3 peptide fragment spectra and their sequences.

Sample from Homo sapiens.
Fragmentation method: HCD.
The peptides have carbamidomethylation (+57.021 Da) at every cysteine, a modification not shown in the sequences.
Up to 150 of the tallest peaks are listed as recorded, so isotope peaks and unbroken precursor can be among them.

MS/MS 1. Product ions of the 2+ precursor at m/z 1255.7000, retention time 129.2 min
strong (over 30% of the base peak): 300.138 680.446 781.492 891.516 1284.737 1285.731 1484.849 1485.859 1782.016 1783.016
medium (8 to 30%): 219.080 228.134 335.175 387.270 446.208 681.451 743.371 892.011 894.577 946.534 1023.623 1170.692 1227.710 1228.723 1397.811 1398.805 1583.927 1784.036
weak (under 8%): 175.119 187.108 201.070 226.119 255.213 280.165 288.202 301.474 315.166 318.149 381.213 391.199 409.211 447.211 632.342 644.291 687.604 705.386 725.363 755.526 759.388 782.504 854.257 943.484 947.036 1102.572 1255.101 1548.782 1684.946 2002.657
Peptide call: [+42.0106]-LKMSVQPTVSLGGFEITPPVVLR (high)
Precursor error: -4.9 ppm
Intensity explained: 87%
Peak labels:
* 175.119 = y1+
* 288.202 = y2+
* 387.270 = y3+
* 680.446 = y6+
* 781.492 = y7+
* 894.577 = y8+
* 1023.623 = y9+
* 1170.692 = y10+
* 1227.710 = y11+
* 1284.737 = y12+
* 1397.811 = y13+
* 1484.849 = y14+
* 1583.927 = y15+
* 1684.946 = y16+
* 1782.016 = y17+
* 891.516 = y17++
* 946.534 = y18-H2O++
* 187.108 = SV internal
* 201.070 = MS-H2O internal
* 219.080 = MS internal
* 226.119 = QP internal
* 228.134 = VQ internal
* 300.138 = MSV-H2O internal
* 315.166 = SVQ internal
* 318.149 = MSV internal
* 446.208 = MSVQ internal
* 447.211 = MSVQ internal isotope
* 681.451 = y6+ isotope
* 892.011 = y17++ isotope
* 947.036 = y18-H2O++ isotope
* 1228.723 = y11+ isotope
* 1285.731 = y12+ isotope
* 1398.805 = y13+ isotope
* 1485.859 = y14+ isotope
* 1783.016 = y17+ isotope

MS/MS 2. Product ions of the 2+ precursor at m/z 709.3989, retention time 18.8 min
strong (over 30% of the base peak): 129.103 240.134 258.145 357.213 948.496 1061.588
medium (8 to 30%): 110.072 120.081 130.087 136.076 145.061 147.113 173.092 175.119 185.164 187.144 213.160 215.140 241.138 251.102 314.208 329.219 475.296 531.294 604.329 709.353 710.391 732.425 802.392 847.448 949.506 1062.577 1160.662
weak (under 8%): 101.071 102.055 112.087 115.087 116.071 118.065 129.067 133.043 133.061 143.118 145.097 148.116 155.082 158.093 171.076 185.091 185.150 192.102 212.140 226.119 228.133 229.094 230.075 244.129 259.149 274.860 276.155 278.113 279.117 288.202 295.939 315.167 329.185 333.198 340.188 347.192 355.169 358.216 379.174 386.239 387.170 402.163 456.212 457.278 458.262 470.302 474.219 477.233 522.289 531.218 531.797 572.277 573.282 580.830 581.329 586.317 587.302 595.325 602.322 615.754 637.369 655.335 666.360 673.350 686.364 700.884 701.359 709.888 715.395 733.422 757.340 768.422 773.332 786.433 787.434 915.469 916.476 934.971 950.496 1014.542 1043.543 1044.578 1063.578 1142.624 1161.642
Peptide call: [+43.0058]-TLVITDKEKAEK (very high)
Precursor error: +0.6 ppm
Intensity explained: 68%
Peak labels:
* 147.113 = y1+
* 276.155 = y2+
* 347.192 = y3+
* 475.296 = y4+
* 604.329 = y5+
* 732.425 = y6+
* 847.448 = y7+
* 948.496 = y8+
* 1061.588 = y9+
* 531.294 = y9++
* 1160.662 = y10+
* 580.830 = y10++
* 637.369 = y11++
* 145.061 = b1+
* 258.145 = b2+
* 357.213 = b3+
* 470.302 = b4+
* 686.364 = b6+
* 1142.624 = b10+
* 129.103 = y1-H2O+
* 130.087 = y1-NH3+
* 329.185 = y3-H2O+
* 457.278 = y4-H2O+
* 458.262 = y4-NH3+
* 586.317 = y5-H2O+
* 587.302 = y5-NH3+
* 715.395 = y6-NH3+
* 522.289 = y9-H2O++
* 240.134 = b2-H2O+
* 329.219 = a3+
* 700.884 = prec-NH3++
* 185.164 = LV-CO internal
* 187.144 = IT-CO internal
* 213.160 = LV internal
* 215.140 = IT internal
* 244.129 = DK internal
* 314.208 = VIT internal
* 386.239 = KEK internal
* 474.219 = TDKE internal
* 102.055 = E immonium
* 148.116 = y1+ isotope
* 241.138 = b2-H2O+ isotope
* 259.149 = b2+ isotope
* 358.216 = b3+ isotope
* 531.797 = y9++ isotope
* 581.329 = y10++ isotope
* 733.422 = y6+ isotope
* 949.506 = y8+ isotope

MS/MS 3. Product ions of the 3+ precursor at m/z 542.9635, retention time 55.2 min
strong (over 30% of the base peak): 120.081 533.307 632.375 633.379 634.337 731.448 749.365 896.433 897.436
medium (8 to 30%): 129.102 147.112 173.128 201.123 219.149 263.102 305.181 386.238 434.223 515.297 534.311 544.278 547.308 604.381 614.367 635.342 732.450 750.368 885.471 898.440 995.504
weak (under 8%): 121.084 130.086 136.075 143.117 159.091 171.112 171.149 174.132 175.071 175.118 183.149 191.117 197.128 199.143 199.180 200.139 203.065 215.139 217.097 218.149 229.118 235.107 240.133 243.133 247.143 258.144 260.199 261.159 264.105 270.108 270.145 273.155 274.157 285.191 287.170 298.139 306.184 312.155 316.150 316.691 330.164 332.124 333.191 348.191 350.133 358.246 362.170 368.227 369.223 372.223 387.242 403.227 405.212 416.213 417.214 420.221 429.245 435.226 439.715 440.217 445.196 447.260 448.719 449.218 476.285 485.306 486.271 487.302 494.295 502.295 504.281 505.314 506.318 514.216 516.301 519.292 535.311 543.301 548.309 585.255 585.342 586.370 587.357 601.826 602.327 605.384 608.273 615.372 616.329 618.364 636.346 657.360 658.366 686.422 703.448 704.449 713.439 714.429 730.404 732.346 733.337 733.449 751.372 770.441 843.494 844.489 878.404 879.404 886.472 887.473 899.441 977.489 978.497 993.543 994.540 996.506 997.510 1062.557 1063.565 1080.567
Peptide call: KGSIFVVFDSIESAK (very high)
Precursor error: +1.3 ppm
Intensity explained: 86%
Peak labels:
* 147.112 = y1+
* 218.149 = y2+
* 305.181 = y3+
* 434.223 = y4+
* 547.308 = y5+
* 634.337 = y6+
* 749.365 = y7+
* 896.433 = y8+
* 448.719 = y8++
* 995.504 = y9+
* 273.155 = b3+
* 386.238 = b4+
* 533.307 = b5+
* 632.375 = b6+
* 316.691 = b6++
* 731.448 = b7+
* 993.543 = b9+
* 1080.567 = b10+
* 129.102 = y1-H2O+
* 130.086 = y1-NH3+
* 200.139 = y2-H2O+
* 201.123 = y2-NH3+
* 287.170 = y3-H2O+
* 416.213 = y4-H2O+
* 616.329 = y6-H2O+
* 732.346 = y7-NH3+
* 439.715 = y8-H2O++
* 977.489 = y9-H2O+
* 368.227 = b4-H2O+
* 515.297 = b5-H2O+
* 614.367 = b6-H2O+
* 713.439 = b7-H2O+
* 1062.557 = b10-H2O+
* 358.246 = a4+
* 505.314 = a5+
* 604.381 = a6+
* 703.448 = a7+
* 171.149 = VV-CO internal
* 175.071 = DS-CO internal
* 199.143 = VV internal
* 203.065 = DS internal
* 215.139 = IE-CO internal
* 219.149 = FV-CO internal
* 235.107 = FD-CO internal
* 240.133 = GSI-H2O internal
* 243.133 = IE internal
* 247.143 = FV internal
* 258.144 = GSI internal
* 261.159 = IF internal
* 263.102 = FD internal
* 298.139 = DSI-H2O internal
* 312.155 = SIE-H2O internal
* 316.150 = DSI internal
* 330.164 = SIE internal
* 332.124 = FDS-H2O internal
* 348.191 = SIF internal
* 350.133 = FDS internal
* 362.170 = VFD internal
* 405.212 = GSIF internal
* 447.260 = SIFV internal
* 120.081 = F immonium
* 121.084 = F immonium isotope
* 264.105 = FD internal isotope
* 306.184 = y3+ isotope
* 387.242 = b4+ isotope
* 417.214 = y4-H2O+ isotope
* 435.226 = y4+ isotope
* 440.217 = y8-H2O++ isotope
* 449.218 = y8++ isotope
* 506.318 = a5+ isotope
* 516.301 = b5-H2O+ isotope
* 534.311 = b5+ isotope
* 535.311 = b5+ 2nd isotope
* 548.309 = y5+ isotope
* 605.384 = a6+ isotope
* 615.372 = b6-H2O+ isotope
* 633.379 = b6+ isotope
* 635.342 = y6+ isotope
* 636.346 = y6+ 2nd isotope
* 704.449 = a7+ isotope
* 732.450 = b7+ isotope
* 733.449 = b7+ 2nd isotope
* 750.368 = y7+ isotope
* 751.372 = y7+ 2nd isotope
* 897.436 = y8+ isotope
* 898.440 = y8+ 2nd isotope
* 899.441 = y8+ 3rd isotope
* 978.497 = y9-H2O+ isotope
* 994.540 = b9+ isotope
* 996.506 = y9+ isotope
* 997.510 = y9+ 2nd isotope
* 1063.565 = b10-H2O+ isotope